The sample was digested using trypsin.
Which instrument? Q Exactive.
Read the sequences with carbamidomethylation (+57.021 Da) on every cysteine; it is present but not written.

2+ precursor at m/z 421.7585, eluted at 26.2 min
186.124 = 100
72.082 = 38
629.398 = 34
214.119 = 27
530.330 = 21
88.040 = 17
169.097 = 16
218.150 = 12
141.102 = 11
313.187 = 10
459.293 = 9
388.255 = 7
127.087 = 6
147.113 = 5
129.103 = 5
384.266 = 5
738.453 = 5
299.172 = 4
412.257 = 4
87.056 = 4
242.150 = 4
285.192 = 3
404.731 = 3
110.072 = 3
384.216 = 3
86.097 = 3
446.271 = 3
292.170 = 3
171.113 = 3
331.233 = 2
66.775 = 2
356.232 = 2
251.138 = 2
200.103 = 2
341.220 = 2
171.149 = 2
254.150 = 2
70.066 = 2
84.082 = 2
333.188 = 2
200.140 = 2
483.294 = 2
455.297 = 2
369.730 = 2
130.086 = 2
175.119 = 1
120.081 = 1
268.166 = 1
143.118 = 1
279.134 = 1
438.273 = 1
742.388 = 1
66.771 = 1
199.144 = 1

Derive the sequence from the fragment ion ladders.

Precursor m/z 421.7585, charge 2+, neutral mass 841.502 Da.

y ladder, starting at 19.018 for water plus a proton, read from the C-terminus:
y1 147.113: +128.095 = K
y2 218.150: +71.037 = A
y3 331.233: +113.083 = L/I
y4 388.255: +57.022 = G
y5 459.293: +71.038 = A
y6 530.330: +71.037 = A
y7 629.398: +99.068 = V
Spacing between the final y ion and MH+: 213.11 = a gap that fits G + R, or N + V (order open)

The b-ion series, read from the N-terminus, with a start of 1.007 (one proton):
b2 214.119: +213.112 = a gap that fits G + R, or N + V (order open)
b3 313.187: +99.068 = V

These singly charged ions give only part of the sequence: [213.112 Da]VAAGLAK. L = Leu or Ile.

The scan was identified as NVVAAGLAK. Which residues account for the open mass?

213.112: NV, 213.111 by calculation
The whole peptide comes to 841.502 Da, against 841.502 measured.

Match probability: 0.99
Fragment ions:
- y_1, 147.113
- y_2, 218.150
- y_3, 331.233
- y_4, 388.255
- y_5, 459.293
- y_6, 530.330
- y_7, 629.398
- b_2, 214.119
- b_3, 313.187
- y_1-H2O, 129.103
- y_1-NH3, 130.086
- y_2-H2O, 200.140
- a_1, 87.056
- a_2, 186.124
- a_3, 285.192
- internal VA-CO, 143.118
- internal VA, 171.113
- internal VV-CO, 171.149
- internal VV, 199.144
- internal AAG, 200.103
- internal VAA, 242.150
- internal VAAG, 299.172
- internal VVAA, 341.220
- Imm-V, 72.082
- Imm-K-NH3, 84.082
- Imm-L/I, 86.097